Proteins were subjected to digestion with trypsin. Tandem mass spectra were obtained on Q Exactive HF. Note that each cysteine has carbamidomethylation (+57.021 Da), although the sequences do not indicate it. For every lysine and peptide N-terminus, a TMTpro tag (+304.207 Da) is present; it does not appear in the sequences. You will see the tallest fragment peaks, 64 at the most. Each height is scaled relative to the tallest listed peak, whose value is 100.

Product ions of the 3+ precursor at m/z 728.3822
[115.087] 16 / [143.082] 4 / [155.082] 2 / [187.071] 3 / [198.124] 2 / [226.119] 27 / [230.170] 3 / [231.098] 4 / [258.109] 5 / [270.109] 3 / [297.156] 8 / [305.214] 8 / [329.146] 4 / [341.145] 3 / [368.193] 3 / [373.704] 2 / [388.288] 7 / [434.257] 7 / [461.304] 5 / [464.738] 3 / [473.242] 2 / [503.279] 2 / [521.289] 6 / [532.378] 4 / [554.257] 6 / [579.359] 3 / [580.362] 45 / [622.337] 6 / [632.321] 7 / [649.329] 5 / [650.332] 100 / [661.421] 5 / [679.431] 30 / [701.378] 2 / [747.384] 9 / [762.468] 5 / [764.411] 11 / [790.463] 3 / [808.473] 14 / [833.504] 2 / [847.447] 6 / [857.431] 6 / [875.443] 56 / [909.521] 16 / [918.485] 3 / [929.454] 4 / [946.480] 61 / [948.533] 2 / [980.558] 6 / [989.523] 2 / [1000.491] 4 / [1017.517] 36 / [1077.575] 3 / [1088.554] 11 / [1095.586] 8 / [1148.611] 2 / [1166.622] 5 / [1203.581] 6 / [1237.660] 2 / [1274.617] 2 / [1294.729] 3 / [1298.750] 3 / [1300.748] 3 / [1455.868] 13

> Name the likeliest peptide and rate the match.
ESEPQAAADATEVKE, probability 0.99

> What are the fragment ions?
mz,ion
650.332,b3
946.480,b6
875.443,b5
580.362,y2
1017.517,b7
679.431,y3
226.119,int PQ
115.087,int AA-28
909.521,y5
808.473,y4
1088.554,b8
747.384,b4
1095.586,y7
305.214,intact tag
297.156,int PQA
434.257,b1
632.321,b3-18
521.289,b2
847.447,a5
622.337,a3
980.558,y6
857.431,b5-18
554.257,int PQAAAD
1203.581,b9
762.468,int TEVK
258.109,int AAD
661.421,y3-18
1166.622,y8
1000.491,b7-17
329.146,int AAAD
143.082,int AA
929.454,b6-17
231.098,int TE
532.378,int VK
790.463,y4-18
368.193,int PQAA
918.485,a6
187.071,int AD
1077.575,y7-18
198.124,int PQ-28
1237.660,y9
989.523,a7
1148.611,y8-18
503.279,b2-18
1274.617,b10

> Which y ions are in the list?
y2, y3, y4, y5, y6, y7, y8 and y9.

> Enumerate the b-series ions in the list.
b1, b2, b3, b4, b5, b6, b7, b8, b9 and b10.